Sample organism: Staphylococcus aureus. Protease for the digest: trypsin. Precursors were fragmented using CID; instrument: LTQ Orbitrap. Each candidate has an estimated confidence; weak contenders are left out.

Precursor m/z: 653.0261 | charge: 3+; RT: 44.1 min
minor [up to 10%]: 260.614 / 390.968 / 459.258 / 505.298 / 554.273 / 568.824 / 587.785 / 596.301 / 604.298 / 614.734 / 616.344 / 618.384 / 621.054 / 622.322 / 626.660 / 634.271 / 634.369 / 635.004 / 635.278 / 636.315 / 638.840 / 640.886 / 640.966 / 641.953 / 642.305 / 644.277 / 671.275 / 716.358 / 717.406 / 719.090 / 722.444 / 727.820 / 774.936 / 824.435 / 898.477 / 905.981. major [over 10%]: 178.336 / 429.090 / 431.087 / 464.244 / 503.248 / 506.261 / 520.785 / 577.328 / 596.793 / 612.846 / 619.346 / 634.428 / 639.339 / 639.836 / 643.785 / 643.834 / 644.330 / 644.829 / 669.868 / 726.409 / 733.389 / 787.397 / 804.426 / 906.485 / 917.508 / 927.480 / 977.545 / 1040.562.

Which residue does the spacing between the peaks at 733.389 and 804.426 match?
Subtraction gives 71.037, which matches the residue mass of alanine (A) (71.037).

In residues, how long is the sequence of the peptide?
Residues: 18.

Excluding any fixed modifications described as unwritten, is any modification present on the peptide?
No reportable modification.

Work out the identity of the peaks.
506.261 (y4), 619.346 (y5 +I), 733.389 (y6 +N), 804.426 (y7 +A), 917.508 (y8 +L), 459.258 (y8(2+)), 503.248 (b5), 927.480 (b9), 464.244 (b9(2+)), 1040.562 (b10 +L), 520.785 (b10(2+)), 577.328 (b11(2+) +L), 612.846 (b12(2+) +A), 669.868 (b13(2+) +N), 726.409 (b14(2+) +I), 774.936 (b15(2+) +P), 905.981 (b17(2+) +DF), 716.358 (y6-17), 787.397 (y7-17), 717.406 (b14-18(2+)), 906.485 (b17(2+) 13C)

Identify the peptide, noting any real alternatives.
SGETKPVEVLLANIPDFK, 99%